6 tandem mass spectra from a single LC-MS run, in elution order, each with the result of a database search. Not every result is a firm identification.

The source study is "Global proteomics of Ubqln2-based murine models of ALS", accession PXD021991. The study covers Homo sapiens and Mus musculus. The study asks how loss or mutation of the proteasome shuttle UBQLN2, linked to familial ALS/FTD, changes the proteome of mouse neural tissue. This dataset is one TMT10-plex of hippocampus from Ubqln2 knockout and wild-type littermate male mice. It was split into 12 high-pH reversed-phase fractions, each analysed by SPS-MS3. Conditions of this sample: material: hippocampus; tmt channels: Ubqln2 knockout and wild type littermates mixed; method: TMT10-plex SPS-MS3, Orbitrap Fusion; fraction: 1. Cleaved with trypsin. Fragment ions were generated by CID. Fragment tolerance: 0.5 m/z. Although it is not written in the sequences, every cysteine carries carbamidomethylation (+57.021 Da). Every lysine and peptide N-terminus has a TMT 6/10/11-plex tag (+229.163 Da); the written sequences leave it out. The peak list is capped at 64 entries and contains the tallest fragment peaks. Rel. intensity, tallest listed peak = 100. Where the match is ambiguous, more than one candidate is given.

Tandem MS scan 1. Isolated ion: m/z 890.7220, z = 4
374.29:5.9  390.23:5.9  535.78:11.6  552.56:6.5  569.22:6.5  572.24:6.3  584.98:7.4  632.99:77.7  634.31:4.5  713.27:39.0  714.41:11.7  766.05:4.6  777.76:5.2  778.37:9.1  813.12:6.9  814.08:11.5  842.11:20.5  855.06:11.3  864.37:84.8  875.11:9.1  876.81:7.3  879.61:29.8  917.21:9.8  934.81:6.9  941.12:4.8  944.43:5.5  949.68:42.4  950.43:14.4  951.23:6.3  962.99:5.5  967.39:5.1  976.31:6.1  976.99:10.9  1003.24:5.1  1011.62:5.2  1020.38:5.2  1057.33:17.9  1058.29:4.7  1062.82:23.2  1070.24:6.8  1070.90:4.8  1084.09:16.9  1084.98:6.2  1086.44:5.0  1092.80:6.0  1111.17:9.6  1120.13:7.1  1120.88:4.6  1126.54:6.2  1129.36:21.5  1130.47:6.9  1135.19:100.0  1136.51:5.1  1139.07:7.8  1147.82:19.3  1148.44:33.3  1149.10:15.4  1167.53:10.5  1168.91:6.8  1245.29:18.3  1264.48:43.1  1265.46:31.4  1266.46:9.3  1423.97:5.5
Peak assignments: 390.23 [y3 +QSR] | 713.27 [y6 +PPE] | 1264.48 [y9 +PPK] | 632.99 [y9²⁺] | 917.21 [y14²⁺] | 1003.24 [y16²⁺ +AT] | 1062.82 [y28³⁺] | 374.29 [b2 +GS] | 572.24 [b4 +PT] | 778.37 [b14²⁺] | 864.37 [b16²⁺ +AT] | 976.99 [b18²⁺ +PQ] | 1084.09 [b20²⁺ +SQ] | 1148.44 [b21²⁺ +Q] | 949.68 [b24³⁺ +PPK] | 1057.33 [b27³⁺ +PPE] | 855.06 [b16-H2O²⁺] | 1139.07 [b21-H2O²⁺] | 535.78 [b9²⁺ or y7²⁺] | 1167.53 [y8 or b10] | 1245.29 [y21²⁺ or b23²⁺] | 714.41 [y6 M+1] | 1265.46 [y9 M+1]
Candidates:
- GSPTPSGTRPTTGQATPQSQQPPKPPEQSR via the M+1 peak (confidence 0.65)
- GSPTPSGTRPTTGQ[+0.9840]ATPQSQQPPKPPEQSR (confidence 0.10)
- GSPTPSGTR[+0.9840]PTTGQATPQSQQPPKPPEQSR (confidence 0.05)

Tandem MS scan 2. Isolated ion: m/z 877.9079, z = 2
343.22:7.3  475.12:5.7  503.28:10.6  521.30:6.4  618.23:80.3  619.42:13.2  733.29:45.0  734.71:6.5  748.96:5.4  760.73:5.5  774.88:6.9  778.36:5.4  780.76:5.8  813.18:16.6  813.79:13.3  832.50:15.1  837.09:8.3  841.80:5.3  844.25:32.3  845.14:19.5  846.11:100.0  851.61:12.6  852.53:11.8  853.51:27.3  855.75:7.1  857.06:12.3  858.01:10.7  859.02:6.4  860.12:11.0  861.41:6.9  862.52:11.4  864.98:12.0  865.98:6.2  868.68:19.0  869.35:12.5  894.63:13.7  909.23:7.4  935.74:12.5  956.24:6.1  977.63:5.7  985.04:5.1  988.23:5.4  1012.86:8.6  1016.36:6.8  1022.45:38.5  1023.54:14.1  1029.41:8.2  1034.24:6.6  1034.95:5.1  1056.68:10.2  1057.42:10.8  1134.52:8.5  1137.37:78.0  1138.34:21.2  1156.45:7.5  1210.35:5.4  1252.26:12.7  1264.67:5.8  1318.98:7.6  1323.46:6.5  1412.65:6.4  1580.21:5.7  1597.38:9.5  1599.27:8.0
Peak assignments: 778.36 [y6] | 909.23 [y7 +M] | 1022.45 [y8 +L] | 1137.37 [y9 +D] | 1252.26 [y10 +N[+0.9840]] | 1412.65 [y11 +C] | 343.22 [b1 +L] | 503.28 [b2 +C] | 618.23 [b3 +N[+0.9840]] | 733.29 [b4 +D] | 846.11 [b5 +L] | 1323.46 [b9] | 475.12 [a2] | 868.68 [parent-H2O²⁺] | 619.42 [b3 M+1] | 1023.54 [y8 M+1] | 1138.34 [y9 M+1]
Candidates:
- LCN[+0.9840]DLMSCVQER (confidence 0.99)

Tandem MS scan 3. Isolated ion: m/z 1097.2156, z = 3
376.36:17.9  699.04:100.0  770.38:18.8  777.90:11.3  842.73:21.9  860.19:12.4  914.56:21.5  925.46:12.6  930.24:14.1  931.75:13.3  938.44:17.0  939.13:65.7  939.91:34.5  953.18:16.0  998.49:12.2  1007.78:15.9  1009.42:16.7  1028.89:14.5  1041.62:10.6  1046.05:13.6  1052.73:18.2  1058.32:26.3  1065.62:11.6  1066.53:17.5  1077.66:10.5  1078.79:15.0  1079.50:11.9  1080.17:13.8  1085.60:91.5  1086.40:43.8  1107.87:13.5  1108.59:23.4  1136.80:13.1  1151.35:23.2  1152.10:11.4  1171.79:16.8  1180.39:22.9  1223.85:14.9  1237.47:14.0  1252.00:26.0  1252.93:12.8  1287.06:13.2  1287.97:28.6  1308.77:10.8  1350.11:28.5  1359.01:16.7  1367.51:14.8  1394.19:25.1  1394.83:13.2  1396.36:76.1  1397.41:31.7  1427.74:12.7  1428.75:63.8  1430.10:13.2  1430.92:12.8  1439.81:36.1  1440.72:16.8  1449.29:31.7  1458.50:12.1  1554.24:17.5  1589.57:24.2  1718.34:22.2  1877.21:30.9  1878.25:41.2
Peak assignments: 1058.32 [y7] | 1396.36 [y10 +PQI] | 777.90 [y12²⁺ +GT] | 842.73 [y13²⁺ +E] | 770.38 [b5] | 1458.50 [b12] | 699.04 [b4 or y10²⁺] | 1397.41 [y10 M+1]
Candidates:
- QEVIAGSPCSSLM[+15.9949]EGTPQISSEESYK via the M+1 peak (confidence 0.35)

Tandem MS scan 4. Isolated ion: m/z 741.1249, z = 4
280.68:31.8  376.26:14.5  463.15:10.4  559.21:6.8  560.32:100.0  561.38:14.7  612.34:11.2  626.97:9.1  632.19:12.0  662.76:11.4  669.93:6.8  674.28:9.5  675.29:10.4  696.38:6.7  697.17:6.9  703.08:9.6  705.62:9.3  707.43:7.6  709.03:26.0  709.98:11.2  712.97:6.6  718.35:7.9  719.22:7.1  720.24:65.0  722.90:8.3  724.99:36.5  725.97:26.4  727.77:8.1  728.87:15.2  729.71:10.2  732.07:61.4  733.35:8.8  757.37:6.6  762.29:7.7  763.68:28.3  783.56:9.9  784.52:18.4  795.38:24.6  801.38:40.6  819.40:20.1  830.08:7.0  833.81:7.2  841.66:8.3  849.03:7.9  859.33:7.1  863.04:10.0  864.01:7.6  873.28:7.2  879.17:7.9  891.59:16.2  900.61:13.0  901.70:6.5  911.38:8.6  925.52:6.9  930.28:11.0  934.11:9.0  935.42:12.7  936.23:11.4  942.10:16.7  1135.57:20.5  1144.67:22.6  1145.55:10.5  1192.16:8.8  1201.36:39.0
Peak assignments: 376.26 [y1 +K] | 463.15 [y2 +S] | 560.32 [y3 +P] | 280.68 [y3²⁺] | 934.11 [y16²⁺] | 784.52 [b13²⁺] | 900.61 [b15²⁺ +MT] | 1201.36 [b21²⁺] | 891.59 [b15-H2O²⁺] | 942.10 [b16-H2O²⁺] | 1135.57 [b20-H2O²⁺] | 1192.16 [b21-H2O²⁺] | 795.38 [a5] | 732.07 [b12-H2O²⁺ or y12-H2O²⁺] | 1144.67 [b20²⁺ or y9-NH3] | 561.38 [y3 M+1]
Candidates:
- YTDVDTGLGTDLSMTTQSGDLPSK via the M+1 peak (confidence 0.80)

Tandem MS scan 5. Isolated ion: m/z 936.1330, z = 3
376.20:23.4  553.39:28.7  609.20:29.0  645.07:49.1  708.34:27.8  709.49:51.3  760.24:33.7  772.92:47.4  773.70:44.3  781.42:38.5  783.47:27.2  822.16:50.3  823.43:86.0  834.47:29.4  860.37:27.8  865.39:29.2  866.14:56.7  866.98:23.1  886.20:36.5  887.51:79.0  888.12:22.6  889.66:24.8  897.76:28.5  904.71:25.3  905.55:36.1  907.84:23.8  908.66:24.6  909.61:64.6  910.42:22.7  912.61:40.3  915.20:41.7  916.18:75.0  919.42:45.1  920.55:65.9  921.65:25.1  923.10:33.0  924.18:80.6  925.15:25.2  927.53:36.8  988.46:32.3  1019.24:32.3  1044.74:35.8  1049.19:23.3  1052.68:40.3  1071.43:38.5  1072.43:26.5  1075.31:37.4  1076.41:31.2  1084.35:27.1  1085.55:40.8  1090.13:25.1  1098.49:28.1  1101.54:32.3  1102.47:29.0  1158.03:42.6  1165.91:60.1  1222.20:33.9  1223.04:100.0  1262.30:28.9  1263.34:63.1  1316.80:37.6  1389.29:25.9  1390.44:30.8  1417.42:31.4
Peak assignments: 1075.31 [y9] | 760.24 [b4] | 609.20 [b9²⁺] | 645.07 [b10²⁺ +A] | 772.92 [b12²⁺ +QQ] | 866.14 [b13²⁺ +W] | 1101.54 [b17²⁺] | 1165.91 [b18²⁺ +Q] | 1222.20 [b19²⁺ +L] | 1076.41 [y9 M+1]
Candidates:
- YTEHSTVGLAQQWDQLDQLGMR via the M+1 peak (confidence 0.70)
- YTEHSTVGLAQQWDQLDQ[+0.9840]LGMR (confidence 0.05)

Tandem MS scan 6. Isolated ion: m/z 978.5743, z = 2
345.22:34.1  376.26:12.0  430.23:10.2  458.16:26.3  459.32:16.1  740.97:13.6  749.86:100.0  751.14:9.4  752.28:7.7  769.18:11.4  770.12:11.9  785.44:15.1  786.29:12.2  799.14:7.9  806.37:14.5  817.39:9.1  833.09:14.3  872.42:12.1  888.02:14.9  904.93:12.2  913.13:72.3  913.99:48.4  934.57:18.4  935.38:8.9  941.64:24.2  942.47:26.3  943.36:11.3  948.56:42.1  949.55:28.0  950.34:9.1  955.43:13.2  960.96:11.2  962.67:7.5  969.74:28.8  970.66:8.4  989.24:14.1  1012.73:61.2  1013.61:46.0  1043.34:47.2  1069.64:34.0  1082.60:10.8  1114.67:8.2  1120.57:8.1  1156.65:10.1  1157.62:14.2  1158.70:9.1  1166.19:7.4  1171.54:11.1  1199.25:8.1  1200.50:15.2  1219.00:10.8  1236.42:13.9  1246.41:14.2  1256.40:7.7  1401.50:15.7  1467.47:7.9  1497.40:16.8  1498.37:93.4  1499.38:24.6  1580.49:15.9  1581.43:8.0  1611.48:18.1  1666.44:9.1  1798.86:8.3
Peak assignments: 376.26 [y1 +K] | 785.44 [y5] | 872.42 [y6 +S] | 1157.62 [y9 +GIN[+0.9840]] | 1401.50 [y11 +PF] | 1498.37 [y12 +P] | 749.86 [y12²⁺] | 806.37 [y13²⁺ +L] | 345.22 [b1 +D] | 458.16 [b2 +L] | 799.14 [b5 +PPF] | 1171.54 [b9] | 1467.47 [b12 +PQA] | 1580.49 [b13 +L] | 740.97 [y12-H2O²⁺] | 430.23 [a2] | 1158.70 [y9 M+1] | 1499.38 [y12 M+1] | 1581.43 [b13 M+1]
Candidates:
- DLPPFGIN[+0.9840]SPQALK (confidence 0.85)